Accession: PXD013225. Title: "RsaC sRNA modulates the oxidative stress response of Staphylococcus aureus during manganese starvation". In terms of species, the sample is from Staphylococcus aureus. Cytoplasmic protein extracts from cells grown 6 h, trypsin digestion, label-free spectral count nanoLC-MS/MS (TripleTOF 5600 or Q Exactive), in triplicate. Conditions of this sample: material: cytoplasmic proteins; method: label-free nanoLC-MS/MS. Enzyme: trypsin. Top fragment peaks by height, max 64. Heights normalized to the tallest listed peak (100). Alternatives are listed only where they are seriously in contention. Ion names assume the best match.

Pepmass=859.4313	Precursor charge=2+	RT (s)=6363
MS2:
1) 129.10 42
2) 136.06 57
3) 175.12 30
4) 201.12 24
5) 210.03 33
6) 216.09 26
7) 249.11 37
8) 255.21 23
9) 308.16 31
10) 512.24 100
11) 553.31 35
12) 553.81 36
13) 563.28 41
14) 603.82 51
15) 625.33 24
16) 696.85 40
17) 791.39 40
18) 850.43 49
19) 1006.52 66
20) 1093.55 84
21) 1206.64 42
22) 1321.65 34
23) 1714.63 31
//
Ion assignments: 175.12 y1+; 563.28 y5+; 791.39 y7+; 1006.52 y9+; 1093.55 y10+; 1206.64 y11+; 603.82 y11++; 696.85 y13++; 512.24 b5+; 308.16 b3-H2O+; 850.43 parent-H2O++; 201.12 int. LS
Rank 1: [Gln->pyro-Glu]-QTIADLSSKEVSEATR 0.99
PTMs: cyclisation to pyroglutamate on the N-terminus
Molecular formula: C71H120N20O29
Precursor error: -2.9 ppm
Cleavages seen: 7 of 15
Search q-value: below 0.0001
Observed mass: 1716.848 Da